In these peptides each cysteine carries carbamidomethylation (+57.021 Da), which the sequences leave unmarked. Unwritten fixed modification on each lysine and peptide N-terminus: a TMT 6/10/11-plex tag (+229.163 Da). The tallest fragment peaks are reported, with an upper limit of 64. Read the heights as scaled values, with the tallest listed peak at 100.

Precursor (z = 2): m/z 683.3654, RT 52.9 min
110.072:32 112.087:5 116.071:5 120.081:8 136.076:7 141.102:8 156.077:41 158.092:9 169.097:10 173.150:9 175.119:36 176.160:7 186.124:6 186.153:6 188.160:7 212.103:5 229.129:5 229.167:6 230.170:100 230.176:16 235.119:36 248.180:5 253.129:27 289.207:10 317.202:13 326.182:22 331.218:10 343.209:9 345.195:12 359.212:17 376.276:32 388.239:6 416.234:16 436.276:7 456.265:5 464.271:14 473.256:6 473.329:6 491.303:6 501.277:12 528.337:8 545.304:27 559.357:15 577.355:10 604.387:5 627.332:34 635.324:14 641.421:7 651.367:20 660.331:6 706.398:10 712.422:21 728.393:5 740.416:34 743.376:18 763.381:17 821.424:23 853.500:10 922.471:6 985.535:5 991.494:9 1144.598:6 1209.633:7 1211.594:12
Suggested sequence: SFLEDTTPAR (prob. 0.99)
Modifications: only the fixed ones; Theoretical neutral mass: 1364.7139 Da; Intensity explained: 34%; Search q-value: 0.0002; Protein match: Rab-like protein 6 (RABL6, Q3YEC7); Position in protein: 402-411; Precursor neutral mass: 1364.716 Da; Order not shown by the fragments: P8-A9
Fragment ions: 112.087 (Imm-R-17) | 120.081 (Imm-F) | 158.092 (y1-17) | 175.119 (y1) | 229.129 (y2-17) | 230.170 (tag ion) | 289.207 (a1) | 317.202 (b1) | 326.182 (y3-17) | 343.209 (y3) | 436.276 (a2) | 464.271 (b2) | 545.304 (y5) | 577.355 (b3) | 660.331 (y6) | 706.398 (b4) | 821.424 (b5) | 922.471 (b6)
Likely co-fragmented peptide: EFEQIDK (2+), giving 376.276 (y1) | 491.303 (y2) | 604.387 (y3) | 635.324 (b3) | 763.381 (b4) | 991.494 (b6)

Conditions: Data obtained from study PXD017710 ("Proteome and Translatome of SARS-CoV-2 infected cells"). Sample from Homo sapiens. Sample conditions: run type: fraction series; material: cells; fraction: 3. The enzyme used for digestion was trypsin. Spectra were recorded on Q Exactive HF using HCD fragmentation.